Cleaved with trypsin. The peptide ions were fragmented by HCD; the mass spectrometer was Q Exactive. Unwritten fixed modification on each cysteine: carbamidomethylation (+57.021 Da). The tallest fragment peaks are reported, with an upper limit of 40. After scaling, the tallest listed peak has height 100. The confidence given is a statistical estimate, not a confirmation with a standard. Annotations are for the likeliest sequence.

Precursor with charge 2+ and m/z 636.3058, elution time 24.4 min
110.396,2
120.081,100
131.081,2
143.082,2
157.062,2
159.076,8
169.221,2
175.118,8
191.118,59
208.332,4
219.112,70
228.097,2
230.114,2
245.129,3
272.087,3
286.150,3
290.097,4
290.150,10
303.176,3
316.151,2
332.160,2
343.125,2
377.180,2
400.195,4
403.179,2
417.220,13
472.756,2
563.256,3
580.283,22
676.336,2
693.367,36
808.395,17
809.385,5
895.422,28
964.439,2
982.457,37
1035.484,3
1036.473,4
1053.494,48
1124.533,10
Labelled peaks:
mz,ion
175.118,y1
303.176,y2
417.220,y3
580.283,y4
693.367,y5
808.395,y6
895.422,y7
982.457,y8
1053.494,y9
1124.533,y10
219.112,b2
290.150,b3
377.180,b4
286.150,y2-NH3
400.195,y3-NH3
563.256,y4-NH3
676.336,y5-NH3
964.439,y8-H2O
1035.484,y9-H2O
1036.473,y9-NH3
191.118,a2
131.081,internal AS-CO
143.082,internal AA
159.076,internal AS
230.114,internal AAS
272.087,internal SSD-H2O
290.097,internal SSD
316.151,internal SDL
403.179,internal SSDL
120.081,F immonium
Possible identities:
1) FAASSDLYNQR, 99%
Mods: none | Precursor error: +2.2 ppm | Share of listed intensity explained: 95% | Bonds covered: 10 of 10 | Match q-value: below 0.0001